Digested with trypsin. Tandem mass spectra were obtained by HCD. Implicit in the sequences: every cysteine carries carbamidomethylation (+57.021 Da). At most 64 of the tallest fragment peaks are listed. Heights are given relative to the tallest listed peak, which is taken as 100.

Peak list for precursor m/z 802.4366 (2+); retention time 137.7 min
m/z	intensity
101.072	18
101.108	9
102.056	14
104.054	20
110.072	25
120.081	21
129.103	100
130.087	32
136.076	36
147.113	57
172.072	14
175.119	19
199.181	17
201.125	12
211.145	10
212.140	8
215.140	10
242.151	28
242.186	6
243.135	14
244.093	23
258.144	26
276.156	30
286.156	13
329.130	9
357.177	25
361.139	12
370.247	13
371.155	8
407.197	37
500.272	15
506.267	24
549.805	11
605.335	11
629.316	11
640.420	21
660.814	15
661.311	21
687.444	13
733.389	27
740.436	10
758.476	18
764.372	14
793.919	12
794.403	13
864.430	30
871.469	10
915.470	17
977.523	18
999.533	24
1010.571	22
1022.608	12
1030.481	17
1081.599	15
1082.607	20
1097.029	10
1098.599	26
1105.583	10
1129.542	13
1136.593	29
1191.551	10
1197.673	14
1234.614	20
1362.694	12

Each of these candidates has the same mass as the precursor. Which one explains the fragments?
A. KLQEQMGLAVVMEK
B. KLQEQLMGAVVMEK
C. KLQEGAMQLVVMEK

B
How many b and y ions match? 16 for A, 20 for B and 16 for C.

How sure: confident
Annotation:
129.103 y1-H2O
147.113 y1
407.197 y3
130.087 y1-NH3
864.430 y8
276.156 y2
242.151 internal LQ
733.389 y7
258.144 y2-H2O
1098.599 b10
506.267 y4
999.533 b9
104.054 immonium M
1234.614 y11
977.523 y9
101.072 immonium Q
500.272 b9^2
102.056 immonium E
1197.673 b11
370.247 b3
793.919 prec-NH3^2
1362.694 y12
605.335 y5
549.805 b10^2
740.436 b6
1105.583 y10
871.469 b7
101.108 a1
242.186 b2